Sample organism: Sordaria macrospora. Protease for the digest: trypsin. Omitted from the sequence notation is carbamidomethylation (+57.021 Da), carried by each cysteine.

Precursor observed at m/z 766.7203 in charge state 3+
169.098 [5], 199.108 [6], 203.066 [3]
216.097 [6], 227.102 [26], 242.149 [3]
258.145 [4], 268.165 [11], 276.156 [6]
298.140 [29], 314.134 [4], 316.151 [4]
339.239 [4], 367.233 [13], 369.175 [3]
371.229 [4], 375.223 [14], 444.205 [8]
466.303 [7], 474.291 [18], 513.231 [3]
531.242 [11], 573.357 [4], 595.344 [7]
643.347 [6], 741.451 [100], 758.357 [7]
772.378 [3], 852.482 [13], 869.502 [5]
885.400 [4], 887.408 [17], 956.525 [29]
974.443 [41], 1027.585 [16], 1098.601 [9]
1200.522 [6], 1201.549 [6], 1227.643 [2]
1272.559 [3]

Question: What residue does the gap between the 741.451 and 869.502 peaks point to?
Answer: Peak-to-peak difference 128.051; matches glutamine (Q), residue mass 128.059.

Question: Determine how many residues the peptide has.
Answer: Number of residues: 22.

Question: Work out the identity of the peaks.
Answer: 276.16 (y2+), 375.22 (y3+), 474.29 (y4+), 573.36 (y5+), 741.45 (y7+), 371.23 (y7++), 869.50 (y8+), 956.53 (y9+), 1027.59 (y10+), 1098.60 (y11+), 1227.64 (y12+), 203.07 (b2+), 316.15 (b3+), 444.21 (b4+), 643.35 (b6+), 758.36 (b7+), 887.41 (b8+), 974.44 (b9+), 1200.52 (b11+), 258.15 (y2-H2O+), 852.48 (y8-NH3+), 298.14 (b3-H2O+), 169.10 (PA internal), 199.11 (PE-CO internal), 216.10 (SQ internal), 227.10 (PE internal), 242.15 (LQ internal), 268.17 (PAV internal), 314.13 (ESP internal), 367.23 (PAVV internal), 369.18 (PEAA internal), 466.30 (PAVVV internal), 595.34 (PAVVVE internal)

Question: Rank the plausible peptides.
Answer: DSLQKADESPEAASQPAVVVEK
Confidence in the match: 0.99